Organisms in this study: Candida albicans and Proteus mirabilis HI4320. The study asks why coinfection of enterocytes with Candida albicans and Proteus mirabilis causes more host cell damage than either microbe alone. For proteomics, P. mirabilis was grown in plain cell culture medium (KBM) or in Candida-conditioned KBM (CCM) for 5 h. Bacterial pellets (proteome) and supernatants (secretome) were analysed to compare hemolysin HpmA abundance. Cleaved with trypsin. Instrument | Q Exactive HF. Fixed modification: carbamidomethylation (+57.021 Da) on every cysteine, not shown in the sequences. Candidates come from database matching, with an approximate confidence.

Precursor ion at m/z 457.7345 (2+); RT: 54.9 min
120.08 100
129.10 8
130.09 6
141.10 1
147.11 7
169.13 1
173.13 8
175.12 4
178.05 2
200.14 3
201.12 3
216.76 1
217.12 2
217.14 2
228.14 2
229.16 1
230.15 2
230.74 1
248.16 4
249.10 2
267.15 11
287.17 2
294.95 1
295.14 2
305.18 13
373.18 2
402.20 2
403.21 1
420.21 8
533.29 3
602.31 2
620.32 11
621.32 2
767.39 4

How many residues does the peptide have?
Residue count: 8.

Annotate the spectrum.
{"y1 +K": 147.11, "y2 +T": 248.16, "y3 +G": 305.18, "y4 +D": 420.21, "y5 +I": 533.29, "y5++": 267.15, "y6 +S": 620.32, "y7 +F": 767.39, "b2 +FF": 295.14, "y1-H2O": 129.10, "y1-NH3": 130.09, "y2-H2O": 230.15, "y3-H2O": 287.17, "y4-H2O": 402.20, "y6-H2O": 602.31, "internal SI-CO": 173.13, "internal SI": 201.12, "imm F": 120.08}

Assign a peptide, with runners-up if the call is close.
  FFSIDGTK (99%)

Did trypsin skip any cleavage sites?
Count: 0.

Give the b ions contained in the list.
b2.